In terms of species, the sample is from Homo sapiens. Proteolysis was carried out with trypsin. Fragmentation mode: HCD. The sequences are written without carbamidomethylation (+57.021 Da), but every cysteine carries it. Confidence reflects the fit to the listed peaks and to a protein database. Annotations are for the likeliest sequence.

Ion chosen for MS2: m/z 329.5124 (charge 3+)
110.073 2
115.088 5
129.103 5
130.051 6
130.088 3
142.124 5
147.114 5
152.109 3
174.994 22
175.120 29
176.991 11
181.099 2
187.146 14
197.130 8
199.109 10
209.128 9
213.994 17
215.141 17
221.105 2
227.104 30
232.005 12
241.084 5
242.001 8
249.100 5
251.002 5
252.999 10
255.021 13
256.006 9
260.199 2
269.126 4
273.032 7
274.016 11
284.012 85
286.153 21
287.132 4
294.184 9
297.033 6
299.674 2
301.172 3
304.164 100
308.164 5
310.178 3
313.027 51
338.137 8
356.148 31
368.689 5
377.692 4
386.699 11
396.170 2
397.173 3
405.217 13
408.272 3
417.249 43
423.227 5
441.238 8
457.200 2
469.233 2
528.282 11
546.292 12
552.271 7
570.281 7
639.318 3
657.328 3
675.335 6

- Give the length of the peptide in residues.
  Residue count: 8.

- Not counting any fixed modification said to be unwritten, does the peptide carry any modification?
  None to report.

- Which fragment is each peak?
  304.164 -> y2; 417.249 -> y3; 356.148 -> internal PEE; 227.104 -> internal PE; 175.120 -> y1; 286.153 -> y2-H2O; 215.141 -> b2; 187.146 -> a2; 546.292 -> y4; 528.282 -> y4-H2O; 386.699 -> y6++; 199.109 -> internal TP; 294.184 -> b3-H2O; 209.128 -> y3++; 441.238 -> b4; 338.137 -> internal PEE-H2O; 197.130 -> b2-H2O; 570.281 -> b5; 552.271 -> b5-H2O; 675.335 -> y5; 423.227 -> b4-H2O; 377.692 -> y6-H2O++; 657.328 -> y5-H2O; 457.200 -> internal TPEE; 469.233 -> internal PEEI; 181.099 -> internal TP-H2O

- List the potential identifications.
  #1 LTPEEIER (98%)

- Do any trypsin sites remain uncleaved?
  No, none.

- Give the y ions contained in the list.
  y1, y2, y3, y4, y5 and y6.